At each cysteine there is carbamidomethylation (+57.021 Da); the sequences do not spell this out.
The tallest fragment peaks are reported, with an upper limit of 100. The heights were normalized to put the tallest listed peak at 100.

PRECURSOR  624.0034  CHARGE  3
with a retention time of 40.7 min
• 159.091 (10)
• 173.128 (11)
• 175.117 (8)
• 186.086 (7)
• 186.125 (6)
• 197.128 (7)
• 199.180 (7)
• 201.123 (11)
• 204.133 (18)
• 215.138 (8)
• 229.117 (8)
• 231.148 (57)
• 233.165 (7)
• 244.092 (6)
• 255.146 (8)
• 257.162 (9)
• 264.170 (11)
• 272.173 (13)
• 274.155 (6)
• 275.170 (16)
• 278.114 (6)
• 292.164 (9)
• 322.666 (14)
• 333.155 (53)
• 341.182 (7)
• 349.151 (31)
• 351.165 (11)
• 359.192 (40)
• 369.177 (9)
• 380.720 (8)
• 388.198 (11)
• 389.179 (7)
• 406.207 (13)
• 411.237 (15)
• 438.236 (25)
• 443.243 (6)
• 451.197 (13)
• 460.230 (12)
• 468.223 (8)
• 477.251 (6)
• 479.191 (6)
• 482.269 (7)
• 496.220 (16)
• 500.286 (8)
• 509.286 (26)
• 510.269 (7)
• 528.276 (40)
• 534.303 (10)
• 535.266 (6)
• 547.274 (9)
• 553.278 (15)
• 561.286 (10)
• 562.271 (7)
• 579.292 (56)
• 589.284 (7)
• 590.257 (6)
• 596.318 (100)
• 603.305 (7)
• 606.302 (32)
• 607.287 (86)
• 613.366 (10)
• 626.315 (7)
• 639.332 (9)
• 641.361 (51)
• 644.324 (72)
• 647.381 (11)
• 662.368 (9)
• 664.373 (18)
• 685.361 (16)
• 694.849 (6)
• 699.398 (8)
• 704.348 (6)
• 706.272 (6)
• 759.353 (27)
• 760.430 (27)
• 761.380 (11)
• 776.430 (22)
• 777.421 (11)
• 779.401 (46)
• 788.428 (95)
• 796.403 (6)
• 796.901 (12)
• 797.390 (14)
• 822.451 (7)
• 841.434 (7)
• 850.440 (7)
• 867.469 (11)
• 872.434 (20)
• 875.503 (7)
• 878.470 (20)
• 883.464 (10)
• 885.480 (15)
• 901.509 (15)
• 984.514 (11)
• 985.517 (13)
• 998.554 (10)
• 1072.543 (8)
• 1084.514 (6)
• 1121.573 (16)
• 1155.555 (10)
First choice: WLKQEISLIDPSTPDK
Confidence: very high
Modified residues: none
Chemical formula: C85H136N20O27
Precursor mass error: -0.0 ppm
Matched intensity: 19%
Backbone bonds with an ion: 8 of 15
Taxon: Saccharomyces cerevisiae
Order not shown by the fragments: W1-E5, S12-T13, P14-K16
Peak annotations:
mz,ion
159.091,imm(W)
272.173,a2
322.666,y6^2+
341.182,y3-18
359.192,y3
411.237,b3-17
443.243,b7^2+
547.274,y5
626.315,y6-18
644.324,y6
662.368,b11^2+
685.361,b5
759.353,y7
867.469,b7-18
872.434,y8
885.480,b7
985.517,y9
998.554,b8
1072.543,y10

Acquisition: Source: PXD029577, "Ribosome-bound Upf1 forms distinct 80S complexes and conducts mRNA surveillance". The sample derives from Saccharomyces cerevisiae. Sample details: method: Orbitrap Fusion Lumos, C-terminal FLAG tag dataset. Enzyme: trypsin.